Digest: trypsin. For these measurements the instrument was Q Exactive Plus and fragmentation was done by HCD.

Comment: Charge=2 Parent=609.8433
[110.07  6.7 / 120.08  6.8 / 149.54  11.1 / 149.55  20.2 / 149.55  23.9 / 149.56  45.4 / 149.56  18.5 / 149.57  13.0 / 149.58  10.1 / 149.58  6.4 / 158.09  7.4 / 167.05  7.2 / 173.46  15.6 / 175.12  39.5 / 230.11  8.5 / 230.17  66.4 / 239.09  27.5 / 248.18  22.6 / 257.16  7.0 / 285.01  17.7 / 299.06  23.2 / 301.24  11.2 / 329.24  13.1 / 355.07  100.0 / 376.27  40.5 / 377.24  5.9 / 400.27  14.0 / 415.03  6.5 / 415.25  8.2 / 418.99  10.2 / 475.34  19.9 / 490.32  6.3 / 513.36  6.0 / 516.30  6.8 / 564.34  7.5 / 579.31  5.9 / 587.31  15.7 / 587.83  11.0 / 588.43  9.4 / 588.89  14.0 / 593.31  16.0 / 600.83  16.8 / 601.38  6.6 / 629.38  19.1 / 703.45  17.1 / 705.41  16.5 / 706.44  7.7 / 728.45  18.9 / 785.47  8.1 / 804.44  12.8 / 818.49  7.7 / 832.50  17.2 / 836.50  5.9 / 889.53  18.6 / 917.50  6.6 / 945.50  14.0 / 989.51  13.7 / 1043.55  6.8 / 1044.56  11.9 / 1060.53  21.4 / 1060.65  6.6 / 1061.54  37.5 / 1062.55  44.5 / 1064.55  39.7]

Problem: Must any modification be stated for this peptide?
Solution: Yes. The peptide carries the following: a TMT 6/10/11-plex tag on the N-terminus and carbamidomethylation on C7.

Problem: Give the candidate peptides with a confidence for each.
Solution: (tmt)-GQTLVGC(cam)VR (0.99)

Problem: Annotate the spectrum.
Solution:
* 175.12 = y1
* 804.44 = y7
* 415.25 = b2
* 516.30 = b3
* 629.38 = b4
* 728.45 = b5
* 785.47 = b6
* 945.50 = b7
* 1044.56 = b8
* 158.09 = y1-NH3
* 257.16 = y2-NH3
* 917.50 = a7
* 600.83 = p-H2O^2+
* 230.17 = whole tag
Probable co-eluting peptide: (tmt)-VAIGASGGK(tmt) (2+, m/z 609.38): y1 376.27, b2 400.27, y3 490.32, b3 513.36, y6 705.41, y7 818.49, y8 889.53